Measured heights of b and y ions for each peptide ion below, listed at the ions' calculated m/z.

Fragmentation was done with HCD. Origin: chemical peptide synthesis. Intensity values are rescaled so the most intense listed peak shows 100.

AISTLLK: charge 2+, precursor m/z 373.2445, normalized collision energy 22
(147.113 2) = y1
(185.128 18) = b2
(260.197 4) = y2
(272.160 1) = b3
(281.184 1) = y5^2
(337.726 3) = y6^2
(373.281 2) = y3
(474.329 3) = y4
(486.292 1) = b5
(561.361 100) = y5
(599.376 1) = b6
(674.445 4) = y6

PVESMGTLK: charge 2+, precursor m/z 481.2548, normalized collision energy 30
(147.113 31) = y1
(197.128 50) = b2
(260.197 8) = y2
(326.171 12) = b3
(413.203 5) = b4
(418.266 11) = y4
(549.307 10) = y5
(601.265 5) = b6
(636.339 27) = y6
(765.381 100) = y7
(864.450 52) = y8

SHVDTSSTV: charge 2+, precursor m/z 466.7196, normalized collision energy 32
(110.071 7) = imm H
(118.086 57) = y1
(219.134 48) = y2
(225.098 100) = b2
(270.624 2) = b5^2
(324.167 59) = b3
(439.194 36) = b4
(494.246 2) = y5
(540.241 42) = b5
(609.273 24) = y6
(627.273 22) = b6
(714.305 10) = b7
(815.353 8) = b8

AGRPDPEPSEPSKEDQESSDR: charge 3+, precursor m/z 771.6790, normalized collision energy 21
(175.119 13) = y1
(285.167 5) = b3
(464.210 4) = y4
(497.247 58) = b5
(518.738 3) = b10^2
(639.284 34) = y11^2
(674.828 5) = b13^2
(721.311 7) = y6
(723.342 25) = b7
(739.350 8) = b14^2
(795.848 32) = y14^2
(796.863 29) = b15^2
(836.338 5) = y7
(908.895 100) = y16^2
(925.414 5) = b17^2
(965.381 5) = y8
(1014.935 5) = y18^2
(1036.469 17) = b10
(1069.959 8) = b20^2

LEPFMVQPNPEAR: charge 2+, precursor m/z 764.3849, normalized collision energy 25
(175.119 1) = y1
(243.134 5) = b2
(246.156 2) = y2
(340.187 1) = b3
(375.199 1) = y3
(406.206 1) = y7^2
(472.251 2) = y4
(487.255 1) = b4
(521.261 1) = y9^2
(594.795 1) = y10^2
(618.296 5) = b5
(643.322 100) = y11^2
(683.347 36) = y6
(707.843 2) = y12^2
(717.364 6) = b6
(811.406 19) = y7
(845.423 4) = b7
(910.474 14) = y8
(942.475 1) = b8
(1041.515 9) = y9
(1056.518 1) = b9
(1188.583 2) = y10
(1282.614 1) = b11
(1285.636 8) = y11
(1353.651 1) = b12

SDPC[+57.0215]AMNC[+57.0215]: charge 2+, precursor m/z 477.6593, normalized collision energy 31
(179.048 100) = y1
(203.066 34) = b2
(293.091 53) = y2
(300.119 5) = b3
(424.132 11) = y3
(495.169 5) = y4
(531.187 40) = b5
(662.227 17) = b6
(752.252 18) = y6
(776.270 3) = b7